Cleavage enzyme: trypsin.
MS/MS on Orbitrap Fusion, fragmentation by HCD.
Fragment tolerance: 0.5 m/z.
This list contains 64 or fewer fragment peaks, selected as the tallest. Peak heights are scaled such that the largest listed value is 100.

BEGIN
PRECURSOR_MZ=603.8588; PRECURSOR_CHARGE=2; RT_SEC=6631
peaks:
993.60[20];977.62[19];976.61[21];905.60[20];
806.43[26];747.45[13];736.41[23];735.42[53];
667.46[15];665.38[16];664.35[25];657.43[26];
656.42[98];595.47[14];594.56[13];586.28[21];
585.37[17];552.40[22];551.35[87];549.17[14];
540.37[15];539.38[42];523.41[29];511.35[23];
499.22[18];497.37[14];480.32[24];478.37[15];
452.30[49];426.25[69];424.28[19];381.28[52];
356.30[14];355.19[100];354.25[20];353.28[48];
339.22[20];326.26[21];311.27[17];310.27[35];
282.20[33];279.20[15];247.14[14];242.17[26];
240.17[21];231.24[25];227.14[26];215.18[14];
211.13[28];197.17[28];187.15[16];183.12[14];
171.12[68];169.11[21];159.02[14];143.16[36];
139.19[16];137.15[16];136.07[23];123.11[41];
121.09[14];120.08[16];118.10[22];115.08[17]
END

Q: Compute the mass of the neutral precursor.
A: 1205.703 Da, calculated as (m/z − 1.00728) × 2.

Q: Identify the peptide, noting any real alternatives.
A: AVAPLVPAADALV (confidence 99%)

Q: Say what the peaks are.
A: {"656.42": "y7", "551.35": "b6", "171.12": "b2", "452.30": "b5", "143.16": "a2", "523.41": "a6", "242.17": "b3", "657.43": "y7 iso1", "231.24": "y2", "552.40": "b6 iso1", "118.10": "y1", "976.61": "b11", "339.22": "b4", "905.60": "b10", "424.28": "a5"}